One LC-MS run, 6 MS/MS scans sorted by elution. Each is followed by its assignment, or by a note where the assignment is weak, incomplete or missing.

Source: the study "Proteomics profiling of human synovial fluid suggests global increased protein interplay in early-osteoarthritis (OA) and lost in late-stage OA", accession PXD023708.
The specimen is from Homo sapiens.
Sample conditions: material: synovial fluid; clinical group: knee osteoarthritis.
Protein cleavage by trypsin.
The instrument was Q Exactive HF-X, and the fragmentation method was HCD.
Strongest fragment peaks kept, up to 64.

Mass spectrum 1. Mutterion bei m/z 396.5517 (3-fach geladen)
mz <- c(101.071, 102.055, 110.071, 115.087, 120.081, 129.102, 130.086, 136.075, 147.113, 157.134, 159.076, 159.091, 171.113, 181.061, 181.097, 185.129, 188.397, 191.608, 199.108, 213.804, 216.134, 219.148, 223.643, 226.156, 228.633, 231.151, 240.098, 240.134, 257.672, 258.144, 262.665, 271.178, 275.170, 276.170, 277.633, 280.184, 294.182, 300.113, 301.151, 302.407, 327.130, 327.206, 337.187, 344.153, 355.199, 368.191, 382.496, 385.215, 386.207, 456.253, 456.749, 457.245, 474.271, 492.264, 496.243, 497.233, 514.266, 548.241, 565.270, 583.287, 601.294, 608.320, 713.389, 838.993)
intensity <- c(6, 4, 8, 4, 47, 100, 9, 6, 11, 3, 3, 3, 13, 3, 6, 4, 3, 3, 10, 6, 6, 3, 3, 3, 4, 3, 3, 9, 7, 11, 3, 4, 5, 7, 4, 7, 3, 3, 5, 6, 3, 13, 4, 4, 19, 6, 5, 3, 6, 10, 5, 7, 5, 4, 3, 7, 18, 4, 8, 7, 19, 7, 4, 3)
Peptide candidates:
- FKPTLSQQ[-17.0265]QK | 35%
- FKPTLSQQQ[-17.0265]K | 20%
- FKPTLSQ[-17.0265]QQK | 15%
Positional isomers that this scan does not fully resolve.
Marked peaks (best match):
147.113: y1
275.170: y2
386.207: y3
514.266: y4
601.294: y5
301.151: y5(2+)
456.749: y8(2+)
276.170: b2
474.271: b4
294.182: b5(2+)
457.245: b8(2+)
129.102: y1-18
130.086: y1-17
258.144: y2-17
368.191: y3-18
497.233: y4-17
583.287: y5-18
456.253: b4-18
228.633: b4-18(2+)
327.130: int SQQ[-17.0265]
327.206: int KPT
101.071: imm(Q)
120.081: imm(F)

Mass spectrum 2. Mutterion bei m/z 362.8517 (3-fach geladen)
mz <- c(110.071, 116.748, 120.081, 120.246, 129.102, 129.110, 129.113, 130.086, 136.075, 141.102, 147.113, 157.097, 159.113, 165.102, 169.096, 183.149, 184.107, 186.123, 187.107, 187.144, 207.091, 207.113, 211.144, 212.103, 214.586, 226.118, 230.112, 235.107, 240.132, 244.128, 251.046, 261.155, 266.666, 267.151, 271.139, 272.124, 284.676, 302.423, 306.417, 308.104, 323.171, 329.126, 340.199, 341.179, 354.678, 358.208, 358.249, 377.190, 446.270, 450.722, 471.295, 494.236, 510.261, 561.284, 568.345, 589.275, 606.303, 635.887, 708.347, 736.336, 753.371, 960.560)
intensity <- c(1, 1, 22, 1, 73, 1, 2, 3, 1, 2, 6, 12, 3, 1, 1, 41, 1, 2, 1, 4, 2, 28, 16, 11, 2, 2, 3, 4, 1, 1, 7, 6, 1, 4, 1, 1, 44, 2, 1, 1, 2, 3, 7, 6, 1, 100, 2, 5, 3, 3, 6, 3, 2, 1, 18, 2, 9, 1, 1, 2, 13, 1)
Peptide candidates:
- VSFFC[+57.0215]K[+57.0215]NK | 75%
Marked peaks:
147.113: y1
261.155: y2
446.270: y3
606.303: y4
753.371: y5
377.190: y5(2+)
450.722: y6(2+)
494.236: y7(2+)
187.107: b2
129.102: y1-18
130.086: y1-17
244.128: y2-17
589.275: y4-17
736.336: y5-17
169.096: b2-18
159.113: a2
120.081: imm(F)

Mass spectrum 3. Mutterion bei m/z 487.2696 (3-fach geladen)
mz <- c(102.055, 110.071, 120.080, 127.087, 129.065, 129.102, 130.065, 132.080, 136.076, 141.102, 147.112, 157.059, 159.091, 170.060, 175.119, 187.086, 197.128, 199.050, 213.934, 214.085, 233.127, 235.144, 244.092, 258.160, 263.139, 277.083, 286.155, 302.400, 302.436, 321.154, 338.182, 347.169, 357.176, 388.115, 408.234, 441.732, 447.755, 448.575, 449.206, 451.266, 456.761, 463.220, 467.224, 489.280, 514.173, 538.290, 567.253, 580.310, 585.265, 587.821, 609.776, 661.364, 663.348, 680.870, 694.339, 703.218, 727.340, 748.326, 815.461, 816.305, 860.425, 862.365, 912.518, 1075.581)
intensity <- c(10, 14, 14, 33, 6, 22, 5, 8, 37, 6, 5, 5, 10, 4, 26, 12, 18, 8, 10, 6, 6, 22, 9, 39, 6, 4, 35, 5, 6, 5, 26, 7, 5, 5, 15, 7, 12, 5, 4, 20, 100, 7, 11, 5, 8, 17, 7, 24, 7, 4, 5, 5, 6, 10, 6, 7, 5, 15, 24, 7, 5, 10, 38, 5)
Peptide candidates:
- VWVYPPEK[+57.0215]KEK | 35%
- VWVYPPEKK[+57.0215]EK | 30%
Positional isomers that this scan does not fully resolve.
Marked peaks (best match):
147.112: y1
815.461: y6
408.234: y6(2+)
912.518: y7
456.761: y7(2+)
1075.581: y8
538.290: y8(2+)
587.821: y9(2+)
680.870: y10(2+)
286.155: b2
129.102: y1-18
447.755: y7-18(2+)
258.160: a2
235.144: int VY-28
263.139: int VY
102.055: imm(E)
136.076: imm(Y)
159.091: imm(W)

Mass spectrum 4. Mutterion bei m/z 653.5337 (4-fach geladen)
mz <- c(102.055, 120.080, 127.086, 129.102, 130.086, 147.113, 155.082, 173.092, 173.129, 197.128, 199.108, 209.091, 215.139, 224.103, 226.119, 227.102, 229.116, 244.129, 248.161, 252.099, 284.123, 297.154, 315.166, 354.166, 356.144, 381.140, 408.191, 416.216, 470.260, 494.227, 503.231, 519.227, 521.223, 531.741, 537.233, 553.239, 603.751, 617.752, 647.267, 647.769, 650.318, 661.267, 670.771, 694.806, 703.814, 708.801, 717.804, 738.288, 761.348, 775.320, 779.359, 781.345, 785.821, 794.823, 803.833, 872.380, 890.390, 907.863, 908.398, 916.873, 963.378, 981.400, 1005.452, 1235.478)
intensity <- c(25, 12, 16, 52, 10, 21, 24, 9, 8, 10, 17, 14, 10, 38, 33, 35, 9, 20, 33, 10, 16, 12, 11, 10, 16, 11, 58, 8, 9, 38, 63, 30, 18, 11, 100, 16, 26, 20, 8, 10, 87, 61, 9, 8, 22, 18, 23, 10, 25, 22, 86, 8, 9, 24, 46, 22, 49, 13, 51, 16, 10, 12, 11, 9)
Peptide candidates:
- DKATFGC[+57.0215]HD[-18.0106]GYSLDGPEEIEC[+57.0215]TK | 70%
- DKATFGC[+57.0215]HDGYS[-18.0106]LDGPEEIEC[+57.0215]TK | 5%
- DKAT[-18.0106]FGC[+57.0215]HDGYSLDGPEEIEC[+57.0215]TK | 5%
Positional isomers that this scan does not fully resolve.
Marked peaks (best match):
147.113: y1
248.161: y2
408.191: y3
537.233: y4
650.318: y5
779.359: y6
908.398: y7
1005.452: y8
503.231: y8(2+)
531.741: y9(2+)
244.129: b2
315.166: b3
416.216: b4
617.752: b11(2+)
661.267: b12(2+)
717.804: b13(2+)
775.320: b14(2+)
803.833: b15(2+)
916.873: b17(2+)
981.400: b18(2+)
129.102: y1-18
130.086: y1-17
519.227: y4-18
761.348: y6-18
890.390: y7-18
494.227: y8-18(2+)
226.119: b2-18
227.102: b2-17
297.154: b3-18
708.801: b13-18(2+)
794.823: b15-18(2+)
127.086: int GP-28
155.082: int GP
173.092: int AT
229.116: int LD
284.123: int GPE
356.144: int PEE
102.055: imm(E)
120.080: imm(F)

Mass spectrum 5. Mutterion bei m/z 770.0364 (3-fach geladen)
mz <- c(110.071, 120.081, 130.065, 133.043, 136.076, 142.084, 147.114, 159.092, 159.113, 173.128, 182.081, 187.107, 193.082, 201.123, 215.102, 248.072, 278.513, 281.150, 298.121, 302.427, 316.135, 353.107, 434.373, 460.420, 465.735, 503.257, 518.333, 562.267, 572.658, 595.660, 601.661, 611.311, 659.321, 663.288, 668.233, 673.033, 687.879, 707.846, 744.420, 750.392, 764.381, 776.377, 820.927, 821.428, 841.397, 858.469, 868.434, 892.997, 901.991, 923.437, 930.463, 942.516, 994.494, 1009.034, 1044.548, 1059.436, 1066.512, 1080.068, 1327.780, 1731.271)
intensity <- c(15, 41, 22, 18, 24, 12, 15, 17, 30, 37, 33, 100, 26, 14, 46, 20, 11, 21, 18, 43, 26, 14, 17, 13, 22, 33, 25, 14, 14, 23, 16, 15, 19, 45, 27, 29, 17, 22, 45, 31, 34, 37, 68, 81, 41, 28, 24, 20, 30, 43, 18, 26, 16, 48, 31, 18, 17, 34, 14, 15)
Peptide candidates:
- DHSHGPPLPQGPPPLLPMSC[+57.0215]SS | 90%
Precursor mass error: +4.2 ppm
Bond coverage: 10 of 21
Protein: Histidine-rich glycoprotein (HRG, P04196)
Order not shown by the fragments: D1-P6, P7-L8, P9-Q10, P17-S19
Marked peaks:
193.082: y2
353.107: y3
668.233: y6
316.135: b6(2+)
841.397: b8
1066.512: b10
562.267: b11(2+)
659.321: b13(2+)
707.846: b14(2+)
764.381: b15(2+)
820.927: b16(2+)
110.071: imm(H)
133.043: imm(C(cam))
821.428: b16(2+)+i

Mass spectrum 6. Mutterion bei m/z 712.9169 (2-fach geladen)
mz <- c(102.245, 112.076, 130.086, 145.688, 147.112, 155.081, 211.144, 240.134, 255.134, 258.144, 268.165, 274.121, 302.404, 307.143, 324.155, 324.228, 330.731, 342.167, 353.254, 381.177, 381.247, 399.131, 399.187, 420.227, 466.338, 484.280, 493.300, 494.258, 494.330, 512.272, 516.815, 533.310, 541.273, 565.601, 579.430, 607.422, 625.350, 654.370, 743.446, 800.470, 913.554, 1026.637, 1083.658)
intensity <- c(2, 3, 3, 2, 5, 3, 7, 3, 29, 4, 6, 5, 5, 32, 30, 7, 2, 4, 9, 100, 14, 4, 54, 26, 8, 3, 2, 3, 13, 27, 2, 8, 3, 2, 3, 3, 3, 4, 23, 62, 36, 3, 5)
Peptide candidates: no confident match